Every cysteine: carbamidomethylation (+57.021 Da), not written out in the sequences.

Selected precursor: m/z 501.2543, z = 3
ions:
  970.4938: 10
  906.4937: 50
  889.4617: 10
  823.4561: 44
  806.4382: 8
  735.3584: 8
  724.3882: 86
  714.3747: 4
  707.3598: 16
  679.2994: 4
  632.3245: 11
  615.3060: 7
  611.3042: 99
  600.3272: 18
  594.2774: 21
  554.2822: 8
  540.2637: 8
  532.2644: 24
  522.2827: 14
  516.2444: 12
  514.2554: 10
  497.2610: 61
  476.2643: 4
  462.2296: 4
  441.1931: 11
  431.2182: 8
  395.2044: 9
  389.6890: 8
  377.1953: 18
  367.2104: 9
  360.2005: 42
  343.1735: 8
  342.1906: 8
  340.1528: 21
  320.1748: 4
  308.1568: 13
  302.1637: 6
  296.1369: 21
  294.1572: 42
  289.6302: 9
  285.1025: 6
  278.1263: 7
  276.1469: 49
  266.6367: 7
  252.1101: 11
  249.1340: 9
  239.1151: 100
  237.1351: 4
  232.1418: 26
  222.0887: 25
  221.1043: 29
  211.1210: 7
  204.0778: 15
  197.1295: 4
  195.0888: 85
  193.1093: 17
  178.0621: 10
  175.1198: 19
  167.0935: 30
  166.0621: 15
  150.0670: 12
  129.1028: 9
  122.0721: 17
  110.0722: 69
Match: THGVHM[Oxidation]VLNHQGR [0.99]
Modifications: oxidation on M6
Precursor error: +2.8 ppm
Intensity explained: 81%
Cleavages seen: 11 of 12
Species: Homo sapiens
Peak identities:
y1	175.12
y2	232.14
y3	360.20
y4	497.26
y4^2	249.13
y5	611.30
y6	724.39
y7	823.46
y8	970.49
y9^2	554.28
y11^2	632.32
b2	239.12
b3	296.14
b4	395.20
b5	532.26
b5^2	266.64
b6	679.30
b6^2	340.15
b7^2	389.69
y3-18	342.19
y3-17	343.17
y5-17	594.28
y6-17	707.36
y7-17	806.44
y8-64	906.49
y9-64^2	522.28
y11-64^2	600.33
b2-18	221.10
b3-18	278.13
b4-18	377.20
b5-18	514.26
b6-64	615.31
b7-64	714.37
a2	211.12
a4	367.21
HG-28 internal	167.09
HG internal	195.09
VH internal	237.14
NH internal	252.11
HM[Oxidation] internal	285.10
HGV internal	294.16
HGVH internal	431.22
GVHM[Oxidation] internal	441.19
imm H	110.07

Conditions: The sample comes from Homo sapiens. enzyme=trypsin. Fragmentation: HCD.